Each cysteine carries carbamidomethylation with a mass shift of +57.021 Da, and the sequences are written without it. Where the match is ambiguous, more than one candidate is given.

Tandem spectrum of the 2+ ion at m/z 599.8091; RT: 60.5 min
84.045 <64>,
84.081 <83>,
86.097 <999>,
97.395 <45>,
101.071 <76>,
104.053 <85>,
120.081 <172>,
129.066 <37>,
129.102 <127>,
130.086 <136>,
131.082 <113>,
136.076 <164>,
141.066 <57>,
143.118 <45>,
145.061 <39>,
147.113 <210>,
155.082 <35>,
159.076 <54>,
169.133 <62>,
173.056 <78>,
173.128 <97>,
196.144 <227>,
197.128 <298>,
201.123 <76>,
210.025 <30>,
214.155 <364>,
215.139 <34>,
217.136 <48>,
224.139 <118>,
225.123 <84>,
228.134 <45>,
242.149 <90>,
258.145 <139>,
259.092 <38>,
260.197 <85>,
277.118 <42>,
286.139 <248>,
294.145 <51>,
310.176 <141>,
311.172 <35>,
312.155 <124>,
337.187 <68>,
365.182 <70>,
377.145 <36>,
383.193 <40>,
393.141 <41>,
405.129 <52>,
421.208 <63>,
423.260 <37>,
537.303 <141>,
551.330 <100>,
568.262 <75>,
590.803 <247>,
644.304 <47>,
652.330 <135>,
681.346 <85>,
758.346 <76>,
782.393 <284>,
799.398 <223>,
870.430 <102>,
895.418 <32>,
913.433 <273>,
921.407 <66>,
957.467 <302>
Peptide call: QLSAFDNYLK [99%]
Monoisotopic mass: 1197.6030 Da; Error: +0.5 ppm; Intensity explained: 63%; Backbone bonds with an ion: 8 of 9; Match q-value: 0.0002; From protein: Glutathione S-transferase omega (PLOB_00000098, A0ABN8MV06); Organism: Porites lobata; Observed mass: 1197.604 Da; Order taken from the database: Q1-L2
Ions assigned:
84.045 <64> "imm Q-NH3",
84.081 <83> "imm K-NH3",
86.097 <999> "imm L/I",
97.395 <45> "?",
101.071 <76> "a1+",
104.053 <85> "?",
120.081 <172> "imm F",
129.066 <37> "?",
129.102 <127> "y1-H2O+",
130.086 <136> "y1-NH3+",
131.082 <113> "int(SA-CO)",
136.076 <164> "imm Y",
141.066 <57> "int(SA-H2O)",
143.118 <45> "?",
145.061 <39> "?",
147.113 <210> "y1+",
155.082 <35> "?",
159.076 <54> "int(SA)",
169.133 <62> "?",
173.056 <78> "?",
173.128 <97> "int(LS-CO)",
196.144 <227> "?",
197.128 <298> "?",
201.123 <76> "int(LS)",
210.025 <30> "?",
214.155 <364> "a2+",
215.139 <34> "?",
217.136 <48> "?",
224.139 <118> "b2-H2O+",
225.123 <84> "b2-NH3+",
228.134 <45> "?",
242.149 <90> "b2+",
258.145 <139> "?",
259.092 <38> "?",
260.197 <85> "y2+",
277.118 <42> "?",
286.139 <248> "?",
294.145 <51> "?",
310.176 <141> "?",
311.172 <35> "b3-H2O+",
312.155 <124> "b3-NH3+",
337.187 <68> "?",
365.182 <70> "?",
377.145 <36> "int(FDN)",
383.193 <40> "b4-NH3+",
393.141 <41> "int(DNY)",
405.129 <52> "?",
421.208 <63> "?",
423.260 <37> "y3+",
537.303 <141> "y4+",
551.330 <100> "?",
568.262 <75> "?",
590.803 <247> "precursor-H2O++",
644.304 <47> "b6-H2O+",
652.330 <135> "y5+",
681.346 <85> "?",
758.346 <76> "b7-H2O+",
782.393 <284> "?",
799.398 <223> "y6+",
870.430 <102> "y7+",
895.418 <32> "?",
913.433 <273> "?",
921.407 <66> "b8-H2O+",
957.467 <302> "y8+"
Apparently also in the isolation window: DGLMTLEEYK (2+), giving b2+ 173.06, b3+ 286.14, y2+ 310.18, y4+ 568.26, y5+ 681.35, y6+ 782.39, y7+ 913.43

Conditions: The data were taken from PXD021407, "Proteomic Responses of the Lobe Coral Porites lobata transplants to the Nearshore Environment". The sample originates from Porites lobata. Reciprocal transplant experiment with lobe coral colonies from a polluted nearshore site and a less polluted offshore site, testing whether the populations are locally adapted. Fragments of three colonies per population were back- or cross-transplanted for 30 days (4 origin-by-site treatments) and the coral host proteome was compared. Experimental condition: material: coral fragment; extract: host S9 post-mitochondrial protein fraction, tryptic digest. Peptides were produced with trypsin as the protease. MS instrument: Q Exactive | fragmentation: HCD.